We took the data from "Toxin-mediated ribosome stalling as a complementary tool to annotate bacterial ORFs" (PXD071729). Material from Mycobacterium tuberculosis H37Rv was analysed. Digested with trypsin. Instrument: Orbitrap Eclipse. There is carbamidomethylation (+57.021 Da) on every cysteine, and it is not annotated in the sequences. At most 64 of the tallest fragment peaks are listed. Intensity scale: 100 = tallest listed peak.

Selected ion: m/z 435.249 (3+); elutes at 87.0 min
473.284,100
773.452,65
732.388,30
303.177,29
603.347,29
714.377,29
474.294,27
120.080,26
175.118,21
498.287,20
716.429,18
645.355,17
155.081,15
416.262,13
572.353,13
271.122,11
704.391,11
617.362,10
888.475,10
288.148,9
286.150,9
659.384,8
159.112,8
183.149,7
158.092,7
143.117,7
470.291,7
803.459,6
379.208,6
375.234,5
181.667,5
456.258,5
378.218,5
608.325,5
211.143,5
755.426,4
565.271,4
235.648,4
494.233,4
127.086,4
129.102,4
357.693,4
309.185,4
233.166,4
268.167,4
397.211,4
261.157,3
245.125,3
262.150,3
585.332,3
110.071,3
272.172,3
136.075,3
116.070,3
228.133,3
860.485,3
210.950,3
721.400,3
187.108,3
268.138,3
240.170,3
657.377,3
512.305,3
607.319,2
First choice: MRPLFSVGLGAR [99%]
Mods: none
Monoisotopic mass: 1302.7231 Da
Explained intensity: 60%
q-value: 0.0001
From protein: Epimerase family protein Rv2216 (Rv2216, P9WGP7)
Residues: 176-187
Precursor neutral mass: 1302.725 Da
Fragment annotation: 120.08 immonium F, 158.09 y1-NH3, 159.11 int SV-CO, 175.12 y1, 183.15 int PL-CO, 187.11 int SV, 211.14 int PL, 228.13 int GLG, 271.12 b2-NH3, 286.15 y3-NH3, 288.15 b2, 303.18 y3, 357.69 b6-H2O++, 416.26 y4, 456.26 y5-NH3, 470.29 a4, 473.28 y5, 498.29 b4, 572.35 y6, 617.36 a5, 645.36 b5, 659.38 y7, 704.39 a6, 714.38 b6-H2O, 732.39 b6, 860.49 a8, 888.48 b8